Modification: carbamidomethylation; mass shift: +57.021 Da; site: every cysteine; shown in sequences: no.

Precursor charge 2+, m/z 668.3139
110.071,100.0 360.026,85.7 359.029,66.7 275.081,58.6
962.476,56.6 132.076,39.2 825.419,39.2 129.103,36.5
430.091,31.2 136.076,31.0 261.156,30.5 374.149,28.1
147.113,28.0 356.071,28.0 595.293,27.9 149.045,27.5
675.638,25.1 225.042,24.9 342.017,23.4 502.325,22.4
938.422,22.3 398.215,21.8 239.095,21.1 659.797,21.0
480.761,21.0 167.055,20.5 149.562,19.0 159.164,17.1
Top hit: NCVHDLQAHNK - 0.99
Formula: C54H86N20O18S; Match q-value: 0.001; Taxon: Mus musculus; Order not fixed by the main ion series: N1-C2, D5-A8
Assignments:
110.071,100.0 [immonium H] 360.026,85.7 [?] 359.029,66.7 [?] 275.081,58.6 [b2]
962.476,56.6 [y8] 132.076,39.2 [?] 825.419,39.2 [y7] 129.103,36.5 [y1-H2O]
430.091,31.2 [?] 136.076,31.0 [?] 261.156,30.5 [y2] 374.149,28.1 [b3]
147.113,28.0 [y1] 356.071,28.0 [?] 595.293,27.9 [?] 149.045,27.5 [?]
675.638,25.1 [?] 225.042,24.9 [?] 342.017,23.4 [?] 502.325,22.4 [?]
938.422,22.3 [b8] 398.215,21.8 [y3] 239.095,21.1 [?] 659.797,21.0 [prec-NH3 2+]
480.761,21.0 [?] 167.055,20.5 [?] 149.562,19.0 [?] 159.164,17.1 [?]

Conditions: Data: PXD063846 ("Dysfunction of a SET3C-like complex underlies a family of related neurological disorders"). The sample analysed here came from Mus musculus. Protease: trypsin. The peptide ions were fragmented by HCD.